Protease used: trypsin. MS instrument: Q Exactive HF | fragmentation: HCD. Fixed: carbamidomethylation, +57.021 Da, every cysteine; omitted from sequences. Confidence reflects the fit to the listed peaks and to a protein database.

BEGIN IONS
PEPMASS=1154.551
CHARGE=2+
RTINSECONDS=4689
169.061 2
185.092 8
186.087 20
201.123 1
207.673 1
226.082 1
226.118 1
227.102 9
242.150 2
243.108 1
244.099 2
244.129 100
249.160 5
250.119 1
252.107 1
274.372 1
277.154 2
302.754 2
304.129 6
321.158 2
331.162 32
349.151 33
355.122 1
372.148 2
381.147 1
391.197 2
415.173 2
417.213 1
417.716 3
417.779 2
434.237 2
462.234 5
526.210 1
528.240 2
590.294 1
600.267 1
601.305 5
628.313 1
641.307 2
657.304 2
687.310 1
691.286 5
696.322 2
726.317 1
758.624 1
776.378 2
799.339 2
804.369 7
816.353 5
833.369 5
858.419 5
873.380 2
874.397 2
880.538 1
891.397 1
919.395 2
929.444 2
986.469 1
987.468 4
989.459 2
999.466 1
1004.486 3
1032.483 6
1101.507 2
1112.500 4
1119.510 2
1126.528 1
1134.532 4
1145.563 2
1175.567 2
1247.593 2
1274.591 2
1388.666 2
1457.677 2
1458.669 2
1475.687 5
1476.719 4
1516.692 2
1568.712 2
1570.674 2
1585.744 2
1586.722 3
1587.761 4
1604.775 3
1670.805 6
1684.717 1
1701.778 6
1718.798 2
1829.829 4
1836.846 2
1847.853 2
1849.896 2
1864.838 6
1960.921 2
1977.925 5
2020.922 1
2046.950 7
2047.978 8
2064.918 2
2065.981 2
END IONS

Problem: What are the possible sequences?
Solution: ANYIQNELDIFEHNYISPQ
Estimated probability: 99%

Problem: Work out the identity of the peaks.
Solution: y2 at 244.13, b3 at 349.15, y3 at 331.16, b2 at 186.09, y2-NH3 at 227.10, SP internal at 185.09, b17-NH3 at 2047.98, b17-H2O at 2046.95, b15 at 1864.84, b14 at 1701.78, b16 at 1977.93, b4 at 462.23, y12 at 1475.69, b7-NH3 at 816.35, y7 at 858.42, b7 at 833.37, YI-CO internal at 249.16, y8 at 987.47, y15-NH3 at 1829.83, y9 at 1134.53, b13 at 1587.76, y13 at 1604.78, y13-H2O at 1586.72, b2-NH3 at 169.06, IQ internal at 242.15, b8-NH3 at 929.44, y12-NH3 at 1458.67, y14 at 1718.80, NYI internal at 391.20, a4 at 434.24, y12-H2O at 1457.68, b15-NH3 at 1847.85, b16-NH3 at 1960.92, HNY internal at 415.17, a15 at 1836.85, a3 at 321.16, parent-H2O^2 at 1145.56, b16^2 at 989.46, YI internal at 277.15, y10 at 1247.59, b5 at 590.29, b6-NH3 at 687.31, QN internal at 243.11, y2-H2O at 226.12, IS internal at 201.12, HN internal at 252.11

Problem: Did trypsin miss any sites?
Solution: It has none.

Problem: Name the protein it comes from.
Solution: Transmembrane GTPase Marf (Marf, Q7YU24), residues 792 to 810.

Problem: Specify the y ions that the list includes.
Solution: y2, y3, y7, y8, y9, y10, y12, y13 and y14.

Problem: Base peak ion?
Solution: The identity of the m/z 244.129 peak is y2: the last 2 residues (PQ), charge 1+.